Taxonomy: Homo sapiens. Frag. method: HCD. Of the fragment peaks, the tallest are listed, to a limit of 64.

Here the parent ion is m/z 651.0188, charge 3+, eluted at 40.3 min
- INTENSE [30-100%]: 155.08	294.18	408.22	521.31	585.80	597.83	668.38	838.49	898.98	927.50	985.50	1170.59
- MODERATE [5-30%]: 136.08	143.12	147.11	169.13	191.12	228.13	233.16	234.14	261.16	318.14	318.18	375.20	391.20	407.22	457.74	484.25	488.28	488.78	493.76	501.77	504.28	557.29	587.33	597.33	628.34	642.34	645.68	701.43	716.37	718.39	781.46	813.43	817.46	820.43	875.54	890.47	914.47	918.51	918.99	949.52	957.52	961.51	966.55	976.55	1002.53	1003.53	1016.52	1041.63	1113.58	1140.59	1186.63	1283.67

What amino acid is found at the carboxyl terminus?
K, that is, lysine.

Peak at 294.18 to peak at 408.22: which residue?
Delta = 114.04; match: asparagine (N) (residue mass 114.04).

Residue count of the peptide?
17 residues.

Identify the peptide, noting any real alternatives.
1. PGYLRPETAQGIFLNFK [99%]

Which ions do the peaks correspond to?
136.08 -> immonium Y; 147.11 -> y1; 155.08 -> b2; 228.13 -> int(LN); 261.16 -> y4++; 294.18 -> y2; 318.14 -> b3; 318.18 -> int(GIF); 375.20 -> int(FLN); 391.20 -> y3-NH3; 407.22 -> b7++; 408.22 -> y3; 457.74 -> b8++; 484.25 -> b9-H2O++; 504.28 -> y4-NH3; 521.31 -> y4; 557.29 -> b10++; 585.80 -> b11++; 587.33 -> b5; 642.34 -> b12++; 668.38 -> y5; 781.46 -> y6; 813.43 -> b7; 817.46 -> y14++; 820.43 -> b15-H2O++; 838.49 -> y7; 890.47 -> y15-NH3++; 898.98 -> y15++; 914.47 -> b8; 918.51 -> y16-H2O++; 918.99 -> y16-NH3++; 927.50 -> y16++; 949.52 -> y8-NH3; 966.55 -> y8; 985.50 -> b9; 1113.58 -> b10; 1170.59 -> b11; 1283.67 -> b12

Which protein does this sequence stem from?
Glycine--tRNA ligase (GARS1, P41250), residues 293 to 309.

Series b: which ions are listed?
b2, b3, b5, b7, b8, b9, b10, b11 and b12.

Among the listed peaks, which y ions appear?
y1, y2, y3, y4, y5, y6, y7, y8, y14, y15 and y16.